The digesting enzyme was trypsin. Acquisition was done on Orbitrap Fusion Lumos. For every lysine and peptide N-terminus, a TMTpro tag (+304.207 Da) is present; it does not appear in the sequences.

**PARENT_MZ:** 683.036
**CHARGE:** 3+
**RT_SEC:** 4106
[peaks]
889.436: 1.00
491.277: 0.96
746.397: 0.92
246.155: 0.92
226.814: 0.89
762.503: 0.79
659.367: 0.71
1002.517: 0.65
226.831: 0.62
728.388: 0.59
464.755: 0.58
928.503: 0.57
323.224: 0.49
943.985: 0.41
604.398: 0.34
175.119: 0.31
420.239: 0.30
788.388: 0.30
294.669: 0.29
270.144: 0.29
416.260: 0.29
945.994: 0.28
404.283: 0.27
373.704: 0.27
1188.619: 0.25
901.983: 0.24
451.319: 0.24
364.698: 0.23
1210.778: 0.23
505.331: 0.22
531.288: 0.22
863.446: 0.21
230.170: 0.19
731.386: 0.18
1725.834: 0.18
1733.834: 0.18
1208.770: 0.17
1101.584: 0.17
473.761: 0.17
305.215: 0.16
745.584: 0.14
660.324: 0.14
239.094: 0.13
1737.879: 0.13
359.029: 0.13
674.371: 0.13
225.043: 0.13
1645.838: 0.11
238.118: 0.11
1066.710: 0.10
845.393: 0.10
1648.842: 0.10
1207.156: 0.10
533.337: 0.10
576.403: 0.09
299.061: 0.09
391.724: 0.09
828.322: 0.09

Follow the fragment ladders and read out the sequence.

Given a precursor m/z of 683.036 and a charge of 3+, the neutral mass equals 2046.086 Da.

From the C-terminus, the y series, with water plus one proton (19.018) as its origin:
y1 175.119: +156.101 = R
y3 416.260: +241.141 = a gap consistent with L/I + Q
y4 531.288: +115.028 = D
y5 660.324: +129.036 = E
y6 788.388: +128.064 = Q
y7 889.436: +101.048 = T
y8 1002.517: +113.081 = L/I
y9 1101.584: +99.067 = V
y10 1188.619: +87.035 = S
Interval from the last y ion to the full peptide (MH+): 858.47 = a gap that this step does not resolve

b series, read from the N-terminus, starting from a proton (1.007):
b1 420.239: +419.232 = D with the terminal +304.21
b2 491.277: +71.038 = A
b4 659.367: +168.090 = a gap consistent with A + P
b5 746.397: +87.030 = S

From b 746.397, y 1188.619 and the neutral mass: 113.08 = L/I

What the steps support is DA[gap 168.090]SLSVLTQED[gap 241.141]R; they leave the rest open. Each L may be isoleucine.

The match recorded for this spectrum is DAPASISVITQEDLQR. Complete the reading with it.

- PA: calculated 168.090, observed 168.090
- LQ: calculated 241.143, observed 241.141
The peptide's calculated mass is 2046.092 Da.

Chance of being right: 99%
Annotated peaks:
* 175.119 = y_1
* 305.215 = intact tag
* 416.260 = y_3
* 420.239 = b_1
* 491.277 = b_2
* 531.288 = y_4
* 659.367 = b_4
* 660.324 = y_5
* 728.388 = b_5-H2O
* 746.397 = b_5
* 788.388 = y_6
* 889.436 = y_7
* 928.503 = b_7-H2O
* 1002.517 = y_8
* 1101.584 = y_9
* 1188.619 = y_10